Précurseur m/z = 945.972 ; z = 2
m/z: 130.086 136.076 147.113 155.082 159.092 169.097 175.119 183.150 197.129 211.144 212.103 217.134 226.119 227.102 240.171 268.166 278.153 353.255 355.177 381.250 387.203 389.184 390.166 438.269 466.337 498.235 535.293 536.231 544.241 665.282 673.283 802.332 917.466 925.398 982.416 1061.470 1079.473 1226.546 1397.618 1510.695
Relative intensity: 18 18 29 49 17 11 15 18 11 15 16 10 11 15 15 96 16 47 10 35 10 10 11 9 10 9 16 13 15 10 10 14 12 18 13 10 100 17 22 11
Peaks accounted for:
130.09 → y1-NH3
136.08 → imm. Y
147.11 → y1
155.08 → internal-PG
183.15 → a2
211.14 → b2
240.17 → a3
268.17 → b3
278.15 → y2
353.26 → a4
381.25 → b4
389.18 → y3-H2O
390.17 → y3-NH3
438.27 → internal-PGLLG
544.24 → internal-PGPYE
665.28 → y5
673.28 → internal-PGPYEE
925.40 → y7
982.42 → y8
1061.47 → y9-H2O
1079.47 → y9
1226.55 → y10
1397.62 → y12
1510.70 → y13
Proposed peptides: {"LPGLLGNFPGPYEEEMK": "99%"}
Theoretical neutral mass: 1889.9233 Da
Intensity explained: 75%
Bonds covered: 11 of 16
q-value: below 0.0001
Protein's organism: Felis catus

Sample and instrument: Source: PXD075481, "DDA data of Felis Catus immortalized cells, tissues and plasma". Origin (species): Felis catus. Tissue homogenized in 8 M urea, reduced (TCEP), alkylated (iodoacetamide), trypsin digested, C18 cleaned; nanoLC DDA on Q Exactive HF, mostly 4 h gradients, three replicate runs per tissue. Experimental condition: material: brain tissue; health: healthy. enzyme=trypsin. The instrument was Q Exactive HF, and the fragmentation method was HCD.